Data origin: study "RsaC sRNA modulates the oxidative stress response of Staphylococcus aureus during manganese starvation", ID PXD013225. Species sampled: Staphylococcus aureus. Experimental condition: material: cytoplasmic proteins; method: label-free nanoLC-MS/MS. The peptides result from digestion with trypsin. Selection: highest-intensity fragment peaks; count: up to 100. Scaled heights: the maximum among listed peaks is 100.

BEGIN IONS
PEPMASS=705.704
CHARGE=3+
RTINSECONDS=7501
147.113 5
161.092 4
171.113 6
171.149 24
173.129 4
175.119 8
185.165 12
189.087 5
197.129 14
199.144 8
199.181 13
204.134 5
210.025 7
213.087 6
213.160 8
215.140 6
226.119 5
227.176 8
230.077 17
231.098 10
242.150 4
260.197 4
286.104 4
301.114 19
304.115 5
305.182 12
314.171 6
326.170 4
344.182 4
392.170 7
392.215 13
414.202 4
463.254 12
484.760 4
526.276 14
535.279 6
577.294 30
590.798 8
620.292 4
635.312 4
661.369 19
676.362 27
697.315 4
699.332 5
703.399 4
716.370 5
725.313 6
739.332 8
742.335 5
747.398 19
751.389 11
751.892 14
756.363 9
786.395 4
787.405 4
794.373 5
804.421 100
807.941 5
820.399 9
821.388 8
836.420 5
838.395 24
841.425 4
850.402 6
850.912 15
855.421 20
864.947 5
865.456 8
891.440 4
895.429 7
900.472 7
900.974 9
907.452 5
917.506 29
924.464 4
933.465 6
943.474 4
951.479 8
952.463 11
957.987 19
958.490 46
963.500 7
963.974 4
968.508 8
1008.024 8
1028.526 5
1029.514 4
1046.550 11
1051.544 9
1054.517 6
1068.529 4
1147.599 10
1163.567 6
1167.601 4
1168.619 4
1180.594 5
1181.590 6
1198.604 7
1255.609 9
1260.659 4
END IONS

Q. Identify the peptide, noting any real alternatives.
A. ILDNNEGVLTELGAVNASTGK 0.99

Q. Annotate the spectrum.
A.
147.113,y1
204.134,y2
305.182,y3
392.215,y4
463.254,y5
577.294,y6
676.362,y7
747.398,y8
804.421,y9
917.506,y10
1046.550,y11
1147.599,y12
227.176,b2
699.332,b6
855.421,b8
968.508,b9
1198.604,b11
900.472,y10-NH3
1029.514,y11-NH3
739.332,b7-NH3
838.395,b8-NH3
951.479,b9-NH3
1051.544,b10-H2O
1180.594,b11-H2O
199.181,a2
161.092,int. ST-CO
171.113,int. LG
185.165,int. VL-CO
189.087,int. ST
197.129,int. LT-H2O
213.087,int. TE-H2O
213.160,int. VL
215.140,int. LT
230.077,int. DN
231.098,int. TE
242.150,int. LGA
301.114,int. NEG
326.170,int. LTE-H2O
344.182,int. LTE
1181.590,b11-H2O iso1

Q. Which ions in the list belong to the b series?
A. b2, b6, b8, b9 and b11.

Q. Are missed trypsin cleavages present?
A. Zero.

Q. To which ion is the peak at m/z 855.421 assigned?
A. m/z: 855.421 | Ion: b8 | Description: the first 8 residues (ILDNNEGV), charge 1+

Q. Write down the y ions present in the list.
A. y1, y2, y3, y4, y5, y6, y7, y8, y9, y10, y11 and y12.